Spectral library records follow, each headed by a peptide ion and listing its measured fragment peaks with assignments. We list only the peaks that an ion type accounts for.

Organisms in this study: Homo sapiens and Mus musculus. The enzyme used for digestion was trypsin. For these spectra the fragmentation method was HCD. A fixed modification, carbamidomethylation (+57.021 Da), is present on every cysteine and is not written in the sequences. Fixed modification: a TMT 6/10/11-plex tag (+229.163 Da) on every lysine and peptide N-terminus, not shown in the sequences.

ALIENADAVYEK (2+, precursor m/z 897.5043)
230.170 100 cleaved tag
273.212 19 a1+
301.207 54 b1+
376.275 45 y1+
386.296 14 a2+
414.291 60 b2+
487.306 3 y2-H2O+
499.379 8 a3+
527.375 29 b3+
628.421 5 a4+
656.417 26 b4+
668.381 38 y3+
742.464 4 a5+
767.447 11 y4+
770.457 16 b5+
838.485 29 y5+
841.496 8 b6+
888.492 8 precursor-H2O++
888.987 10 precursor-NH3++
953.511 11 y6+
956.523 37 b7+
1024.545 9 y7+
1027.558 21 b8+
1098.638 5 a9+
1126.628 18 b9+
1138.590 9 y8+
1267.635 13 y9+
1289.690 5 b10+
1380.719 9 y10+
1493.802 7 y11+
Confidence: almost certain

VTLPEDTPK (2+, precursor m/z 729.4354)
230.170 100 cleaved tag
301.244 19 a1+
329.239 25 b1+
342.129 4 PED internal
376.276 23 y1+
412.277 5 b2-H2O+
430.287 34 b2+
473.330 39 y2+
515.379 9 a3+
525.361 7 b3-H2O+
543.372 21 b3+
574.378 24 y3+
689.406 5 y4+
915.504 24 y6+
1129.637 7 y8+
Confidence: almost certain

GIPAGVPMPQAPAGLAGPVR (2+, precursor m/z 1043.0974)
169.097 5 PA internal
175.118 11 y1+
226.118 28 PQ internal
230.169 42 cleaved tag
259.196 13 a1+
287.191 81 b1+
297.154 14 PQA internal
325.187 7 PAGV internal
354.209 6 y3-NH3+
372.279 89 a2+
400.275 92 b2+
411.233 5 y4-NH3+
568.364 13 b4+
625.385 45 b5+
696.455 31 a6+
724.451 35 b6+
837.489 28 y9+
908.522 13 y10+
952.548 8 b8+
1133.640 31 y12+
1264.673 11 y13+
1361.730 100 y14+
1517.833 12 y16+
1685.907 70 y18+
Confidence: almost certain